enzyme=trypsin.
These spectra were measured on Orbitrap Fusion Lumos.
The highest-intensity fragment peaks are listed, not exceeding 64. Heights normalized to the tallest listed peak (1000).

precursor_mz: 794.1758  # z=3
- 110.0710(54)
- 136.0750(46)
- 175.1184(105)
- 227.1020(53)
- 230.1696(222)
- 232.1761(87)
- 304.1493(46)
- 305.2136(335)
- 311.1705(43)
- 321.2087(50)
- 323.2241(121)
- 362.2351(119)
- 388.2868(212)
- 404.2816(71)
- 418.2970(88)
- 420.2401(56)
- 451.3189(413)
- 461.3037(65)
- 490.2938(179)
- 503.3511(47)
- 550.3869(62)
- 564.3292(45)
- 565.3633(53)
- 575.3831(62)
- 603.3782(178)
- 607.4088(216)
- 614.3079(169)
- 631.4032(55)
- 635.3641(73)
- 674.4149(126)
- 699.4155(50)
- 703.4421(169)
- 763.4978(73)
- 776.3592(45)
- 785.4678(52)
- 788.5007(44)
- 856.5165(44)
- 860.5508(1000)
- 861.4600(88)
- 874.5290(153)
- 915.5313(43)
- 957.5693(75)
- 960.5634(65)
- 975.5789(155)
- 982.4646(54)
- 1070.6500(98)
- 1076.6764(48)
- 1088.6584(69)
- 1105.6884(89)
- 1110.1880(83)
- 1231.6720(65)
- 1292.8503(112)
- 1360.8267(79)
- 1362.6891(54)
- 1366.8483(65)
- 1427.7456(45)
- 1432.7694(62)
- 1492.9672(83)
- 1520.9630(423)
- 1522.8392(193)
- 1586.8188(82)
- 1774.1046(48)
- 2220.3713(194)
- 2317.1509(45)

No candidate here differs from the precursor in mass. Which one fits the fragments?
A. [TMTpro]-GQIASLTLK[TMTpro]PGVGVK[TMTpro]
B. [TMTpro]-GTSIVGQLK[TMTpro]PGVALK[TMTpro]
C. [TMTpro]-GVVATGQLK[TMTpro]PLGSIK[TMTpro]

A
The b and y ion matches total 15 for A, 2 for B and 4 for C.

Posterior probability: 99%
Annotated peaks: whole tag 305.2136; int(PGVG) 311.1705; b1 362.2351; y1 451.3189; b2 490.2938; y2 550.3869; a3 575.3831; b3 603.3782; y3 607.4088; b4 674.4149; y5 763.4978; precursor-NH3+++ 788.5007; b6-H2O 856.5165; y6 860.5508; b6 874.5290; b7-H2O 957.5693; b7 975.5789; b8-H2O 1070.6500; b8 1088.6584; y7 1292.8503; a9 1492.9672; b9 1520.9630; b12 1774.1046